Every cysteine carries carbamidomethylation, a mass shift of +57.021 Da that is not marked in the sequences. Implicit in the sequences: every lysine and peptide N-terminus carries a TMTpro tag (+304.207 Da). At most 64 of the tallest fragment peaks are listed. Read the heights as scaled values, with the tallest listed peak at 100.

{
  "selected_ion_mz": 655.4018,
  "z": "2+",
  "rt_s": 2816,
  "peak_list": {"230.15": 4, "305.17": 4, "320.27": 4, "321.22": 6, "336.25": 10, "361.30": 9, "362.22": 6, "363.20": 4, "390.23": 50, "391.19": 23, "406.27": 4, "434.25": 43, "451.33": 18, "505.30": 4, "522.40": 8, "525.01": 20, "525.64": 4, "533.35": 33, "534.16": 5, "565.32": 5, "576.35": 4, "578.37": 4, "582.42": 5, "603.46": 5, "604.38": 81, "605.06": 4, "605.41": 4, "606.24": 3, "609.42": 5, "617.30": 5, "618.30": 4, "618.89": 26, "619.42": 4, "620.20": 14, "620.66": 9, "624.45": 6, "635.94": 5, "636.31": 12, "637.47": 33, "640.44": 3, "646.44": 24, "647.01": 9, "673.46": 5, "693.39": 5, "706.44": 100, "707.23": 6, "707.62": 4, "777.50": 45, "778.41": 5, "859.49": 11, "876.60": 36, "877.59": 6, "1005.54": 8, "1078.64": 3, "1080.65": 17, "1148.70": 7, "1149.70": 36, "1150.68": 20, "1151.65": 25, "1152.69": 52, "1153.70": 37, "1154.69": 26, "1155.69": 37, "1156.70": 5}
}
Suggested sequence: EVAPSAK
ID confidence: confident, 99%
Share of listed intensity explained: 42% | Cleavages seen: 6 of 6 | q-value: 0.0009 | Measured neutral mass: 1308.789 Da
Fragment matches: 451.33 = y1, 522.40 = y2, 609.42 = y3, 706.44 = y4, 777.50 = y5, 876.60 = y6, 434.25 = b1, 533.35 = b2, 604.38 = b3, 859.49 = b6, 406.27 = a1, 576.35 = a3, 673.46 = a4, 646.44 = p-H2O 2+, 534.16 = b2 13C, 778.41 = y5 13C, 877.59 = y6 13C

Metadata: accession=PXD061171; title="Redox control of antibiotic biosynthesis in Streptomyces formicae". The sample was sourced from Streptomyces formicae. Experimental condition: material: whole-cell biomass; medium: SFM agar; time: 5 days growth. Proteins were cut into peptides with trypsin. Acquisition details: instrument Orbitrap Eclipse, fragmentation CID. Fragments were measured at unit resolution, so match them within 0.5 m/z.